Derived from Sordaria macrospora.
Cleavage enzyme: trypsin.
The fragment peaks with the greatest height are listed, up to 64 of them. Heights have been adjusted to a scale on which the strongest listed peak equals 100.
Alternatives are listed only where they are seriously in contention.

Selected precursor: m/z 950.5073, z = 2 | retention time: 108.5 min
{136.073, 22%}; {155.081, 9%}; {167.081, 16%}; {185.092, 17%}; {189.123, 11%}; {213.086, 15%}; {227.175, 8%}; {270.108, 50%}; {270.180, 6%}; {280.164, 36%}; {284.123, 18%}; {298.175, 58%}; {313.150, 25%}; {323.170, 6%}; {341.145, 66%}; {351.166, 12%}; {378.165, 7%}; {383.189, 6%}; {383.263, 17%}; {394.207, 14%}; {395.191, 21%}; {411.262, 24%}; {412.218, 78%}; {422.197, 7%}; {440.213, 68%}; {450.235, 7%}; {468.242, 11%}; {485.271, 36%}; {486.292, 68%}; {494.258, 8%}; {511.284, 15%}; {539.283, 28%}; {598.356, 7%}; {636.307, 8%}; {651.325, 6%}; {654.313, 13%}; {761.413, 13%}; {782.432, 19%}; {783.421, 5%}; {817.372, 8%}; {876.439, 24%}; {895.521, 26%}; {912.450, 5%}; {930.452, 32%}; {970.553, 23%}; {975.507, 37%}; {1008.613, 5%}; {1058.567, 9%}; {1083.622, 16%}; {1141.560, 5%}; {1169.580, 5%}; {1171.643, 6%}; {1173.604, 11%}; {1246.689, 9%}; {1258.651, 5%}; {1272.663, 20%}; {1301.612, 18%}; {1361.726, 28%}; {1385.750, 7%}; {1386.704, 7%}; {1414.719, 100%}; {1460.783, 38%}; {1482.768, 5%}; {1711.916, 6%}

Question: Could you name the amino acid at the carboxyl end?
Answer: Residue: glycine (G).

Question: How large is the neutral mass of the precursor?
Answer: First m/z − 1.00728, then × 2: 1899.000 Da.

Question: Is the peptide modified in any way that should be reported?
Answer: No.

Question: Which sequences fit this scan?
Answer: GPDAVVDYIKENLPSLLG, probability 0.99

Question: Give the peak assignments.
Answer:
b(2)	155.081
internal PS-H2O	167.081
internal PS	185.092
y(2)	189.123
internal PD	213.086
internal LL	227.175
b(3)	270.108
internal AVV	270.180
internal LPS-H2O	280.164
internal PDA	284.123
internal LPS	298.175
a(4)	313.150
b(4)	341.145
internal VDY	378.165
internal PDAV	383.189
internal LPSL	411.262
a(5)	412.218
b(5)-H2O	422.197
b(5)	440.213
internal IKEN	485.271
y(5)	486.292
a(6)	511.284
b(6)	539.283
b(7)-H2O	636.307
b(12)^2+	651.325
b(7)	654.313
b(8)	817.372
b(9)-H2O	912.450
b(9)	930.452
y(9)	970.553
b(10)	1058.567
y(10)	1083.622
b(11)-H2O	1169.580
y(11)	1246.689
b(12)	1301.612
y(12)	1361.726
b(13)	1414.719
y(13)	1460.783
b(16)	1711.916

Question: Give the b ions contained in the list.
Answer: b2, b3, b4, b5, b6, b7, b8, b9, b10, b12, b13 and b16.

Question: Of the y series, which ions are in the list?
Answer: y2, y5, y9, y10, y11, y12 and y13.

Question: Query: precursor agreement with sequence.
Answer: The calculated m/z comes out at 950.5067, for an error of +0.6 ppm.